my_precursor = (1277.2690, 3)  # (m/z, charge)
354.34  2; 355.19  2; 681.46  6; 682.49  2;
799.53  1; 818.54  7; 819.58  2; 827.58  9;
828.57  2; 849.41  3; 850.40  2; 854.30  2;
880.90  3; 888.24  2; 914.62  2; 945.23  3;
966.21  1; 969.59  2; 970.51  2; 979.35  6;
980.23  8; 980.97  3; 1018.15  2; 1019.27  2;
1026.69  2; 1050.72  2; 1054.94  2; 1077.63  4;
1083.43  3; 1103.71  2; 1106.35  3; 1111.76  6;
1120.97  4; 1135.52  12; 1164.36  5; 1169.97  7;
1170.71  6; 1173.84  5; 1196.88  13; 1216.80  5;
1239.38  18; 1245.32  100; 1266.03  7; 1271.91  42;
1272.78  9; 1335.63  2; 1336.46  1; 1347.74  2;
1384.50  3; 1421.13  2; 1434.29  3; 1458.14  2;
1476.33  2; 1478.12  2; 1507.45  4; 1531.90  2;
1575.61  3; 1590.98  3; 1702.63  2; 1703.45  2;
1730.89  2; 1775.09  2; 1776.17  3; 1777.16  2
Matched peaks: y6 681.46, y7 818.54, y15 1590.98, y17 1775.09, y27^2 1434.29, y23-H2O^2 1239.38, b23-H3PO4^2 1169.97, b24-H2O^2 1245.32, y6 iso1 682.49, y7 iso1 819.58
Potential peptides:
  SPQNSHSHSTPSSSVRPNS[+79.9663]PSPTALAFGDHPIVQPK with an M+1 precursor, long shot
  SPQNSHSHST[+79.9663]PSSSVRPNSPSPTALAFGDHPIVQPK with an M+1 precursor, long shot
  S[+79.9663]PQNSHSHSTPSSSVRPNSPSPTALAFGDHPIVQPK with an M+1 precursor, long shot
  SPQNSHSHSTPS[+79.9663]SSVRPNSPSPTALAFGDHPIVQPK with an M+1 precursor, long shot
Too few site-determining ions to place the modification firmly.
Observed mass: 3828.785 Da (M+1 peak)

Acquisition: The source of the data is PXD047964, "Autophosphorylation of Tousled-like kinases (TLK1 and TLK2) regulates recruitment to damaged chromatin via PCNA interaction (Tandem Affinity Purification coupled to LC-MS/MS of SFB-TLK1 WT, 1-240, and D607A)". The sample material stems from Homo sapiens. Conditions of this sample: strain: HEK293T; material: cells; treatment: tandem affinity purification with SFB-TLK1 bait; extract: streptavidin and S-protein affinity purified complexes. The sample was digested using trypsin. Instrument: Orbitrap Fusion Lumos. Fragment m/z values are accurate only to about 0.5.